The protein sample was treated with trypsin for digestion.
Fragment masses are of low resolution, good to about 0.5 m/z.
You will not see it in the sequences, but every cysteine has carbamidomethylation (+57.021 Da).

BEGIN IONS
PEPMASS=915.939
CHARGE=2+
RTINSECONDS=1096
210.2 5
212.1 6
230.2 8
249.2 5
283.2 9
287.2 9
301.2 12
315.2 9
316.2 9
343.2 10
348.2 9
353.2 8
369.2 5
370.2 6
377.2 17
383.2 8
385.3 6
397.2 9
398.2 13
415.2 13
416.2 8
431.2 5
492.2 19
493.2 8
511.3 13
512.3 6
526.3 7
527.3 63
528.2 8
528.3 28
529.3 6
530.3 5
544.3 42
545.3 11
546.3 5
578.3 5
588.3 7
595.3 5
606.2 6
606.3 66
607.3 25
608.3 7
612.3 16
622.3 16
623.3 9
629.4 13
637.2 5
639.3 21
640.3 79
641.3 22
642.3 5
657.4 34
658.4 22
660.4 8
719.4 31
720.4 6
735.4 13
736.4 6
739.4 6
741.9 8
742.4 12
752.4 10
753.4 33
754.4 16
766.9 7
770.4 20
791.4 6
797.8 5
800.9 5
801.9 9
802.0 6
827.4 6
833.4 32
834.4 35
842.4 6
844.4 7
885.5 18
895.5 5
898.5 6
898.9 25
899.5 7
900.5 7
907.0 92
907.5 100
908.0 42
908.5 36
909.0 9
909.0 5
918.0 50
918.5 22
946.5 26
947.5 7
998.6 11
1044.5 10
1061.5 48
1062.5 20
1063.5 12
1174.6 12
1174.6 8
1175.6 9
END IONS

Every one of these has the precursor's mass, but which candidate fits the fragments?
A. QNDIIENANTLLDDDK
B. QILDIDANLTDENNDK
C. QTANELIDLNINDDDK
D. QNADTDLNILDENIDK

Best fit: C
Series b and y, matched ions: 4 for A, 1 for B, 18 for C and 1 for D.

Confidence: secure, 99%
What each peak is:
212.1 → b2-H2O
230.2 → b2
283.2 → b3-H2O
301.2 → b3
377.2 → y3
397.2 → b4-H2O
398.2 → b4-NH3
415.2 → b4
492.2 → y4
493.2 → y4 iso1
526.3 → b5-H2O
527.3 → b5-NH3
528.2 → b5-NH3 iso1
544.3 → b5
545.3 → b5 iso1
588.3 → y5-H2O
606.3 → y5
607.3 → y5 iso1
629.4 → a6
639.3 → b6-H2O
640.3 → b6-NH3
641.3 → b6-NH3 iso1
657.4 → b6
719.4 → y6
720.4 → y6 iso1
742.4 → a7
752.4 → b7-H2O
753.4 → b7-NH3
754.4 → b7-NH3 iso1
770.4 → b7
833.4 → y7
885.5 → b8
907.0 → prec-H2O 2+
946.5 → y8
947.5 → y8 iso1
998.6 → b9
1044.5 → y9-NH3
1061.5 → y9
1062.5 → y9 iso1
1174.6 → y10